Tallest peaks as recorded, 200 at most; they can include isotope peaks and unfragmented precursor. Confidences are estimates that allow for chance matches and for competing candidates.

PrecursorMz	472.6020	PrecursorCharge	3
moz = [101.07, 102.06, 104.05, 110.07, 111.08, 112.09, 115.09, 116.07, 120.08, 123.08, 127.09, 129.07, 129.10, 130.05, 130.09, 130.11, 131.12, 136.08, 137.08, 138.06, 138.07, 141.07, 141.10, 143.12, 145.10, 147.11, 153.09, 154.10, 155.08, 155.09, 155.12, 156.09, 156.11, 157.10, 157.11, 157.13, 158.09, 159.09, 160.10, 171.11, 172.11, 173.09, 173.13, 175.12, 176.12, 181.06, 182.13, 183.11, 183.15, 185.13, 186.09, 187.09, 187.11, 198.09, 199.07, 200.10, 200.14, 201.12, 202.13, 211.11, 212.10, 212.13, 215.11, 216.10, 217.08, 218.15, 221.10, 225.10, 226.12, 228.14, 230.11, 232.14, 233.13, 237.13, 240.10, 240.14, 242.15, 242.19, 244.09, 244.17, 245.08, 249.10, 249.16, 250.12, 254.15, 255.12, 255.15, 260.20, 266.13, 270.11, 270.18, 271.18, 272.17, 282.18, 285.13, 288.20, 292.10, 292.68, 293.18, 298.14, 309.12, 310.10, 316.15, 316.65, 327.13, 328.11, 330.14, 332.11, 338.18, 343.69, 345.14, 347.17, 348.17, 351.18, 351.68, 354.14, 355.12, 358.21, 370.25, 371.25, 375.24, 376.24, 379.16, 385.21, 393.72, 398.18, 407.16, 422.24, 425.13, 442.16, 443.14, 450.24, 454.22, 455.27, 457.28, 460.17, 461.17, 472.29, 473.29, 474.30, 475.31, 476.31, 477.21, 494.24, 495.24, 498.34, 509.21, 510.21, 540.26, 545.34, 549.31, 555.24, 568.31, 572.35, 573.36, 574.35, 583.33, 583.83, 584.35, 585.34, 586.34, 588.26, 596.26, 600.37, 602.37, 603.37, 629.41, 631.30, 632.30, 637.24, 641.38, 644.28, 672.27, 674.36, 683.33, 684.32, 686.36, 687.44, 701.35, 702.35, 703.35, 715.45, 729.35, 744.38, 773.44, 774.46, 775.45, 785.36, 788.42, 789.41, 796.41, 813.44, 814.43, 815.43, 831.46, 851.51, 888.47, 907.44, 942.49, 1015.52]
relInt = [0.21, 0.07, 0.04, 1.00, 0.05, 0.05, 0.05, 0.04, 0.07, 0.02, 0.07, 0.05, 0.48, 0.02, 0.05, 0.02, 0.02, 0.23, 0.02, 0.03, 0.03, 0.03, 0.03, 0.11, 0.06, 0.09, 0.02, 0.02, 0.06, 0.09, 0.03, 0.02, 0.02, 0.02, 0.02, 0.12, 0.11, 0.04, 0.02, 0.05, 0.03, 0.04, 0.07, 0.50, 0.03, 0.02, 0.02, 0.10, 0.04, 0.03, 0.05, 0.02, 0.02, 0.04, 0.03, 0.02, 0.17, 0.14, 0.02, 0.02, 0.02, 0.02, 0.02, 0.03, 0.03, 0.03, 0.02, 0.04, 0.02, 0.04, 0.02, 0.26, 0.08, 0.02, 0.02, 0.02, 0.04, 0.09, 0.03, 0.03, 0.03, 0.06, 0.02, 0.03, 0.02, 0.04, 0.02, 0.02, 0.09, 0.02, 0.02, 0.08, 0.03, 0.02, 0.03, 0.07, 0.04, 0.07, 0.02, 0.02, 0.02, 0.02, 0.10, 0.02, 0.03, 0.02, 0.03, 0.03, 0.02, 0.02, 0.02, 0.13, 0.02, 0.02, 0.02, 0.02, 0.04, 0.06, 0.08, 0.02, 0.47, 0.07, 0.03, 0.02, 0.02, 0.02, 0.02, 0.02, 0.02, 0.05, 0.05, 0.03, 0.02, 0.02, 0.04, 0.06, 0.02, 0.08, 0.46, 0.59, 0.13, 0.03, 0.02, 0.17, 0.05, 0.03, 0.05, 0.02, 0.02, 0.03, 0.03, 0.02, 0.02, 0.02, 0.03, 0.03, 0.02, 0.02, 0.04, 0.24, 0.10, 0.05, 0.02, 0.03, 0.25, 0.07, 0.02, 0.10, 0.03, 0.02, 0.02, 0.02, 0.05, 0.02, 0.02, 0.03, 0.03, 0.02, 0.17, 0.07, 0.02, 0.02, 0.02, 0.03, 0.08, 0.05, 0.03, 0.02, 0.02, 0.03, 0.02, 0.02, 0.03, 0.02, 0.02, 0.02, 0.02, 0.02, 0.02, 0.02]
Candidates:
1. LKQSEDLQVSLR: 98%
Modified residues: none; Calculated mass: 1414.7780 Da; Matched intensity: 35%; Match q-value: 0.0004; Protein match: Periplasmic heavy metal sensor (NITMOv2_3763, A0A0K2GH25); Residues: 125-136; Species: Nitrospira moscoviensis; Measured neutral mass: 1414.784 Da
Interpreted peaks:
- 175.12: y1
- 288.20: y2
- 375.24: y3
- 474.30: y4
- 602.37: y5
- 715.45: y6
- 242.19: b2
- 370.25: b3
- 457.28: b4
- 701.35: b6
- 351.18: b6²⁺
- 814.43: b7
- 942.49: b8
- 157.11: y1-H2O
- 158.09: y1-NH3
- 271.18: y2-NH3
- 358.21: y3-NH3
- 584.35: y5-H2O
- 585.34: y5-NH3
- 292.68: y5-H2O²⁺
- 813.44: y7-NH3
- 568.31: b5-H2O
- 683.33: b6-H2O
- 684.32: b6-NH3
- 796.41: b7-H2O
- 327.13: int QSE-H2O
- 332.11: int SED
- 345.14: int QSE
- 460.17: int QSED
- 101.07: Q immonium
- 102.06: E immonium
- 112.09: R-NH3 immonium
- 176.12: y1 iso1
- 293.18: y5-H2O²⁺ iso1
- 351.68: b6²⁺ iso1
- 371.25: b3 iso1
- 376.24: y3 iso1
- 461.17: int QSED iso1
- 475.31: y4 iso1
- 476.31: y4 iso2
- 586.34: y5-NH3 iso1
- 603.37: y5 iso1
- 702.35: b6 iso1
- 703.35: b6 iso2
- 815.43: b7 iso1

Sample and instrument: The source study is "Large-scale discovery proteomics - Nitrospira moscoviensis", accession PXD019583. Biological source: Nitrospira moscoviensis. Sample conditions: strain: M-1; genome: NZ_CP011801.1; material: cells; medium: NOB mineral salts medium with nitrite; setting: membrane bioreactor, steady state; extract: membrane protein fraction (DDM solubilised). Proteins were proteolysed with trypsin. Note that the instrument was Q Exactive.